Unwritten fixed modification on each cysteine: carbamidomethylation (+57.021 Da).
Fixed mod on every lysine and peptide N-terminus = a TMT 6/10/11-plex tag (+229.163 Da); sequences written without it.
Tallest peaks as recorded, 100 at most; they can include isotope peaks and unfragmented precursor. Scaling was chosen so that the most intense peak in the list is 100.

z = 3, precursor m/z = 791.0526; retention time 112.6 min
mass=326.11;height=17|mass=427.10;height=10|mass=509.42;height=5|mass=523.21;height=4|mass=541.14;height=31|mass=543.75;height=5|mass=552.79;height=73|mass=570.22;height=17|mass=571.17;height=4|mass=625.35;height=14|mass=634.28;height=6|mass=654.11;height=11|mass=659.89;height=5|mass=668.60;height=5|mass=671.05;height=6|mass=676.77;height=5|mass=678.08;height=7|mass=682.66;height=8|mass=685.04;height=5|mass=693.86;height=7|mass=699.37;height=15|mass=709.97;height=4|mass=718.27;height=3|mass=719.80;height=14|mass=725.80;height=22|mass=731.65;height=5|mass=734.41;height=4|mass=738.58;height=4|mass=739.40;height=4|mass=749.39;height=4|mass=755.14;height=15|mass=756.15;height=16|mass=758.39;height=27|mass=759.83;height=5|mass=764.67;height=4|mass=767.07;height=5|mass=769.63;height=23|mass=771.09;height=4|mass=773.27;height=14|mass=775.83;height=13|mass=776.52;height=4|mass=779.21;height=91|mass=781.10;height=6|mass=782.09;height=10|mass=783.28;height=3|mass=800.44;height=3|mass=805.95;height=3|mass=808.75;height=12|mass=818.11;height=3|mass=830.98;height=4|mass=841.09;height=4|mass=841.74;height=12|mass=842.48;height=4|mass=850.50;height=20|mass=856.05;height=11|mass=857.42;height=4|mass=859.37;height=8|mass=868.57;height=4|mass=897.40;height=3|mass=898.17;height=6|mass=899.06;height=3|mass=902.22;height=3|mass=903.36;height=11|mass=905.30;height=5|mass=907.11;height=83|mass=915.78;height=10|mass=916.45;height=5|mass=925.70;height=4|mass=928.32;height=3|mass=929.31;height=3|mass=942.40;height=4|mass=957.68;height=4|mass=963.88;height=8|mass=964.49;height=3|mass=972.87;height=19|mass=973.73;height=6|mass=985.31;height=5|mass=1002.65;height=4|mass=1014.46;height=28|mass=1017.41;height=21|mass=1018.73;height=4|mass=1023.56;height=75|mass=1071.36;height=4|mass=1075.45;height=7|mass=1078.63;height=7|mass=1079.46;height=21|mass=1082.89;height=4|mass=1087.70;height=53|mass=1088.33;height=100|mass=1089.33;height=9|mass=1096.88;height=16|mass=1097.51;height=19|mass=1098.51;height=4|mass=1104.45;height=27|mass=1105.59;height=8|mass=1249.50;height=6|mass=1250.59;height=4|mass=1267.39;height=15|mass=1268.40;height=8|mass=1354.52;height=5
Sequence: NLIEGFNSPGQETTLNTFC (very strong, 99%)
Elemental formula: C100[13C]4H160N25[15N]O35S; Precursor mass error: -0.2 ppm; Cleavages seen: 14 of 18; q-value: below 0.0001; From protein: MAP7 domain-containing protein 2 (Map7d2, A2AG50); Protein positions: 763-781; Taxon: Mus musculus
Peak assignments: 326.11 is y2 | 427.10 is y3 | 541.14 is y4 | 552.79 is b8^2 | 570.22 is b3 | 571.17 is b3 M+1 | 654.11 is y5 | 699.37 is b4 | 755.14 is y6 | 756.15 is b5 | 758.39 is b12^2 | 808.75 is b13^2 | 850.50 is b14-18^2 | 856.05 is y7 | 903.36 is b6 | 907.11 is b15-18^2 | 915.78 is b15^2 | 963.88 is b16-18^2 | 972.87 is b16^2 | 985.31 is y8 | 1017.41 is b7 | 1023.56 is b17^2 | 1088.33 is b18-18^2 | 1097.51 is b18^2 | 1104.45 is b8 | 1105.59 is b8 M+1 | 1267.39 is y11 | 1268.40 is y11 M+1 | 1354.52 is y12

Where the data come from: The sample derives from Mus musculus. The proteins were cleaved with trypsin. Fragmentation = CID. MS2 resolution: low (0.5 m/z tolerance).